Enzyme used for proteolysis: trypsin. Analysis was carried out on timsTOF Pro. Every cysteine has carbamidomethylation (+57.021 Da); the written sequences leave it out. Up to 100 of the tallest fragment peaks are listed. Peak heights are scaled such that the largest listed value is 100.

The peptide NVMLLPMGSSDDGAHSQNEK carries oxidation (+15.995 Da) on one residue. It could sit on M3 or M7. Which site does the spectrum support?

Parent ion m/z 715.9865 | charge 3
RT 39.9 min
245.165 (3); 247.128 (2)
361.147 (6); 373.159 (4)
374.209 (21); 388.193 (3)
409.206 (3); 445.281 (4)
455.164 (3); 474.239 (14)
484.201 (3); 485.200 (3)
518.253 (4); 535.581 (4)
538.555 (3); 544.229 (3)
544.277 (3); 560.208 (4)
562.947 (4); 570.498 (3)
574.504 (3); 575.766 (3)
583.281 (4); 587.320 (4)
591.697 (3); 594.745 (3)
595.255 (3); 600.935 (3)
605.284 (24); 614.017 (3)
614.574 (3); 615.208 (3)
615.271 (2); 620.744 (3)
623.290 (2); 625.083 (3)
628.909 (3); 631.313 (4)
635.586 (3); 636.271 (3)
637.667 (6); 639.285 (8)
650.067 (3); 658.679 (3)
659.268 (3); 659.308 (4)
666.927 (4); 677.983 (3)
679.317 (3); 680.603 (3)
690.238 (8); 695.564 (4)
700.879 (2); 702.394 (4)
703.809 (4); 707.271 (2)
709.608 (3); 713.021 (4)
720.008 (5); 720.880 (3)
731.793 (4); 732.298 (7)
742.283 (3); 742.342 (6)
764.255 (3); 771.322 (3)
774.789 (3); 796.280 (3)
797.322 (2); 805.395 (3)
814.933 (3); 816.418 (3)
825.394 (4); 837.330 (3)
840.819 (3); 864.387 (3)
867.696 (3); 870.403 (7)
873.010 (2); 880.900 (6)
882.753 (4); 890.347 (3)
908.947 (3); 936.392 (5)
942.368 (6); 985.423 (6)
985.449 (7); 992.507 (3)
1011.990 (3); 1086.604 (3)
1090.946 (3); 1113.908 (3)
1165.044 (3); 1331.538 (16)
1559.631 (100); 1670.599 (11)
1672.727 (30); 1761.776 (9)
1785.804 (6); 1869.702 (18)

Putting the modification on M3 matches b4 at 474.239, y15 at 1559.631 and y16 at 1672.727; putting it on M7 does not. The site of modification is M3; the peptide is NVM[Oxidation]LLPMGSSDDGAHSQNEK.

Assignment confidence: 0.99
Fragment annotation:
361.147 → b3
374.209 → internal M[Oxidation]LL
474.239 → b4
518.253 → y4
587.320 → b5
605.284 → y5
731.793 → y14(2+)
732.298 → y14(2+) isotope
742.342 → y6
771.322 → y15-H2O(2+)
870.403 → y8
985.423 → y9
1331.538 → y13
1559.631 → y15
1672.727 → y16
1785.804 → y17